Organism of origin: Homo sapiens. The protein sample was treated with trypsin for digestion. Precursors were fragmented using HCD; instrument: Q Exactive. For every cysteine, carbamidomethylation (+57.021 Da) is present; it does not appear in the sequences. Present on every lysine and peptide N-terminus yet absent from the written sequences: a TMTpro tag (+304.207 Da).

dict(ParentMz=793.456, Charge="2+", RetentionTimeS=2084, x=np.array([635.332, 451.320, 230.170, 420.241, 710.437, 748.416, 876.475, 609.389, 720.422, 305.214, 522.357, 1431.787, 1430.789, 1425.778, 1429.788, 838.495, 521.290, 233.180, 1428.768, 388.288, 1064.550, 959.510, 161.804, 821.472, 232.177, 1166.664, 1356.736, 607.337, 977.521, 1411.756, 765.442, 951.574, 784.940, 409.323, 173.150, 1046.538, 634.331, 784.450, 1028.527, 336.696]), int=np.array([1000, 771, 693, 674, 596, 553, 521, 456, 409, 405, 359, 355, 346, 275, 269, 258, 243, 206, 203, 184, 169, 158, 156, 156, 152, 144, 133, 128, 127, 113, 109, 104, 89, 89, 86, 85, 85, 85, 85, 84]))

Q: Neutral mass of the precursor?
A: The neutral mass is 1584.897 Da, from (m/z − 1.00728) × 2.

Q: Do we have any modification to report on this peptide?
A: No, none to report.

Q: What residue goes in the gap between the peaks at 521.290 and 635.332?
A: The residue mass of asparagine (N) is 114.043, which matches the gap of 114.042.

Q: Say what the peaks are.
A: y1 +K at 451.320; y2 +A at 522.357; y3 +S at 609.389; y4 +T at 710.437; y5 +Q at 838.495; y6 +I at 951.574; y8 +TN at 1166.664; b1 +D at 420.241; b2 +T at 521.290; b3 +N at 635.332; b4 +I at 748.416; b5 +Q at 876.475; b6 +T at 977.521; b7 +S at 1064.550; y5-NH3 at 821.472; b6-H2O at 959.510; b7-H2O at 1046.538; a3 at 607.337; a4 at 720.422; precursor-H2O 2+ at 784.450; precursor-NH3 2+ at 784.940; tag ion at 305.214

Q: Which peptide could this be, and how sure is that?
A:
  DTNIQTSAK, firm

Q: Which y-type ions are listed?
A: y1, y2, y3, y4, y5, y6 and y8.